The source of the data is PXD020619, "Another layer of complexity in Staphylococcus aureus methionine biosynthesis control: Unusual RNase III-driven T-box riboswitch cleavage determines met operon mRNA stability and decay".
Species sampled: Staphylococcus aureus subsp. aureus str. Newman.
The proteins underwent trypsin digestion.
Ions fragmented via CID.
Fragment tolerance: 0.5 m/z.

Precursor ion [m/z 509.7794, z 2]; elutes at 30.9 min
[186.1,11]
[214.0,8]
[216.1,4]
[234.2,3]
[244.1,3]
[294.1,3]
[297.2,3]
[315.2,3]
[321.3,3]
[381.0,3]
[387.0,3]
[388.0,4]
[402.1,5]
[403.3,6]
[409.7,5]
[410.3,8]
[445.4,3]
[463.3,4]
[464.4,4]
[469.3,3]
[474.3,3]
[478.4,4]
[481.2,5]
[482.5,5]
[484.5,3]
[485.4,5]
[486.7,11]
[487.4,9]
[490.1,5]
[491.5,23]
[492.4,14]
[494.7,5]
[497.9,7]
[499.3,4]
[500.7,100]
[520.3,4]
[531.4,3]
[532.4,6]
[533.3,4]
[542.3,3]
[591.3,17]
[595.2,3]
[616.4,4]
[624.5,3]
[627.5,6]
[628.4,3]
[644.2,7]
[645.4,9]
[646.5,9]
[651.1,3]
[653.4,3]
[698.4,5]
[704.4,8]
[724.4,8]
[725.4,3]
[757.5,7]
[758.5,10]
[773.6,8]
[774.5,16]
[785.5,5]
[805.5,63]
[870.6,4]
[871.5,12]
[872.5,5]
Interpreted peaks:
234.2: y2
321.3: y3
520.3: y5
591.3: y6
704.4: y7
805.5: y8
214.0: b2
315.2: b3
499.3: b5
698.4: b7
785.5: b8
216.1: y2-H2O
297.2: b3-H2O
410.3: b4-H2O
481.2: b5-H2O
186.1: a2
500.7: precursor-H2O(2+)
Peptide candidates:
- [Carbamidomethyl]-GVTLAQASSK: 0.65
Observed mass: 1017.544 Da